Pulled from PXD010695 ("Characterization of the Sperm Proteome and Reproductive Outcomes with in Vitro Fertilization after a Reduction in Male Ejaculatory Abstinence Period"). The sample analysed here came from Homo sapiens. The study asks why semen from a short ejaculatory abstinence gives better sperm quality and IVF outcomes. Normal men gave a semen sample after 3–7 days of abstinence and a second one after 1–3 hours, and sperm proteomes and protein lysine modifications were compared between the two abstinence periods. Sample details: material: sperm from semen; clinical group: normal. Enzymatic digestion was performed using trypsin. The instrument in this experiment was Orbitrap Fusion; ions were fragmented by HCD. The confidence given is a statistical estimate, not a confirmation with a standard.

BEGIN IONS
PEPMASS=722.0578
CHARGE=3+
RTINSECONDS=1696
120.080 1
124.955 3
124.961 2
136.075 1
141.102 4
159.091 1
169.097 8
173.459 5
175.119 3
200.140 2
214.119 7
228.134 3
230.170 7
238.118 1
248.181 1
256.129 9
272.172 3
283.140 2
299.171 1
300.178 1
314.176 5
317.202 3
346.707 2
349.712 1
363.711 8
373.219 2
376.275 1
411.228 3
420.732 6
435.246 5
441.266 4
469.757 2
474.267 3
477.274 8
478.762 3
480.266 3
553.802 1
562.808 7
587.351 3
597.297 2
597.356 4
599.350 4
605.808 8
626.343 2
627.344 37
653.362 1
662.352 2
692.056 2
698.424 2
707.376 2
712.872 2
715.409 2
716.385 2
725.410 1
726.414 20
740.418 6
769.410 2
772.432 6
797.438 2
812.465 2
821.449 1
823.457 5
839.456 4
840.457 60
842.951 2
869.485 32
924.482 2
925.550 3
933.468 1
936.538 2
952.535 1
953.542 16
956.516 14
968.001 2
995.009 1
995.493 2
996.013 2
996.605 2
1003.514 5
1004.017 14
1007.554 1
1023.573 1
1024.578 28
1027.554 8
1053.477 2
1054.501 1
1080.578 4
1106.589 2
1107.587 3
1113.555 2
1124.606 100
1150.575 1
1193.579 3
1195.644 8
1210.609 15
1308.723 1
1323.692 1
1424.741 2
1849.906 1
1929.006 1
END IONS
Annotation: {"175.119": "y1 +R", "346.707": "y3^2 +C[+57.0215]K[+229.1629]", "821.449": "y4 +E", "411.228": "y4^2", "1113.555": "y6 +YE", "1210.609": "y7 +P", "605.808": "y7^2", "1323.692": "y8 +I", "662.352": "y8^2", "1424.741": "y9 +T", "712.872": "y9^2", "769.410": "y10^2 +L", "842.951": "y11^2 +F", "924.482": "y12^2 +Y", "317.202": "b1 +[+229.1629]-S", "480.266": "b2 +Y", "740.418": "b4 +FL", "933.468": "y5-17", "1193.579": "y7-17", "597.297": "y7-17^2", "823.457": "b5-18", "936.538": "b6-18", "716.385": "prec-17^3", "120.080": "imm. F", "136.075": "imm. Y", "230.170": "cleaved tag"}
Candidates, best first:
1. [+229.1629]-SYFLTIPYEEC[+57.0215]K[+229.1629]R - 0.99
Modified residues: a TMT 6/10/11-plex tag on the N-terminus, carbamidomethylation on C11 and a TMT 6/10/11-plex tag on K12 | Calculated mass: 2163.1440 Da | Intensity explained: 14% | Backbone bonds with an ion: 10 of 12 | Source protein: Nicotinamide riboside kinase 1 (NMRK1, Q9NWW6) | Protein positions: 115-127 | Taxon: Homo sapiens | Residues whose order the peaks leave open: Y8-E9, C11-K12